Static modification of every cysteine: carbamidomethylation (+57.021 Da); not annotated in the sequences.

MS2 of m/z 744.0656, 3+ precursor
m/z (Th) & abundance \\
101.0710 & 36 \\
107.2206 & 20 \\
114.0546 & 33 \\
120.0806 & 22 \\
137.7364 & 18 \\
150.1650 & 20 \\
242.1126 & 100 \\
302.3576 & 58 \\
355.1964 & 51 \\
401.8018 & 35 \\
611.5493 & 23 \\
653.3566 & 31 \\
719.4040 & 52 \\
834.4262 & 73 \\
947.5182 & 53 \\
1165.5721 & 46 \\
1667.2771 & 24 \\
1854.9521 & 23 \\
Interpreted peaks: y7 (719.40) | y8 (834.43) | y9 (947.52) | y11 (1165.57) | b1 (114.05) | b2 (242.11) | b3 (355.20) | b6 (653.36) | immonium Q (101.07)
Leading candidate: [+42.0106]-AQLANIGELLSMLDSSTLGVR
Posterior probability: 0.90
Next best: n/a
Modifications: acetylation on the N-terminus | Precursor error: +3.4 ppm | Share of listed intensity explained: 66% | Backbone bonds with an ion: 8 of 20 | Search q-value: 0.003 | Order taken from the database: A4-I6, G7-L10, S11-M12, S15-R21

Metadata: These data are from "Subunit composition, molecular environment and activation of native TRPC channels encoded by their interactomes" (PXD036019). Species listed for the study: Mus musculus and Rattus norvegicus. Digestion protease: trypsin.